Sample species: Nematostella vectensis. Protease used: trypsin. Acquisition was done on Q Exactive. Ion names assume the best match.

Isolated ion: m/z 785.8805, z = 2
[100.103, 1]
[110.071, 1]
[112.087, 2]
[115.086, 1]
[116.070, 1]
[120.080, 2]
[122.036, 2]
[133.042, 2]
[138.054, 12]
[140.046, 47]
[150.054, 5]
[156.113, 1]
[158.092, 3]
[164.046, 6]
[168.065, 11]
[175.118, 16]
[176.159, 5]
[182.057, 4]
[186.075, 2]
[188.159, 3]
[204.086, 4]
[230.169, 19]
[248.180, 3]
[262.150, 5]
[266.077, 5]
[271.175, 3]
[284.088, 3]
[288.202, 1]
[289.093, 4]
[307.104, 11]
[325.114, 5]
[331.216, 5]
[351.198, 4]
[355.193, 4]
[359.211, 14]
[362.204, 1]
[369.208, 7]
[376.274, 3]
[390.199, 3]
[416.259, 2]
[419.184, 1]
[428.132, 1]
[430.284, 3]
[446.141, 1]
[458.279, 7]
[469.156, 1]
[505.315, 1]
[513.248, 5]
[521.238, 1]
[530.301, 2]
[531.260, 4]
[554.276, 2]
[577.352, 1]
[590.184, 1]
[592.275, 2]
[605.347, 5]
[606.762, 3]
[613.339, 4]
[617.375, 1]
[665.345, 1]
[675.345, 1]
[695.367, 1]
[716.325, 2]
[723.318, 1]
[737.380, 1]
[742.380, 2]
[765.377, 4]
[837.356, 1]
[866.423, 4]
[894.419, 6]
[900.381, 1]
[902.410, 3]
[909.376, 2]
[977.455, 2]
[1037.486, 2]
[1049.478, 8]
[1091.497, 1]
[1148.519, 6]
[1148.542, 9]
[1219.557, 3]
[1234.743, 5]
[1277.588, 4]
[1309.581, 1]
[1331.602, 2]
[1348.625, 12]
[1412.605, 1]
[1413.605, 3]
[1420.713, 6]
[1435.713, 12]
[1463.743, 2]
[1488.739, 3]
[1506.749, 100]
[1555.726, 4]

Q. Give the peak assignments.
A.
112.09 imm R-NH3
120.08 imm F
133.04 imm C(cam)
158.09 y1-NH3
175.12 y1
230.17 whole tag
271.18 y2-NH3
288.20 y2
331.22 a1
359.21 b1
416.26 y4
430.28 a2
458.28 b2
530.30 y5
577.35 a3
605.35 b3
613.34 y6-CH4SO
737.38 a4
742.38 y7-CH4SO
765.38 b4
866.42 a5
894.42 b5
902.41 y8-CH4SO
977.46 b6-CH4SO
1049.48 y9-CH4SO
1091.50 b7-CH4SO
1148.52 b8-CH4SO
1148.54 y10-CH4SO
1219.56 b9-CH4SO

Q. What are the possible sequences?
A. [+229.1629]-EVFC[+57.0215]EM[+15.9949]NGALR
How sure: near certain

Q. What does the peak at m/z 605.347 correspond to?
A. The peak at m/z 605.347 is the ion b3, which here means the first 3 residues (EVF), charge 1+.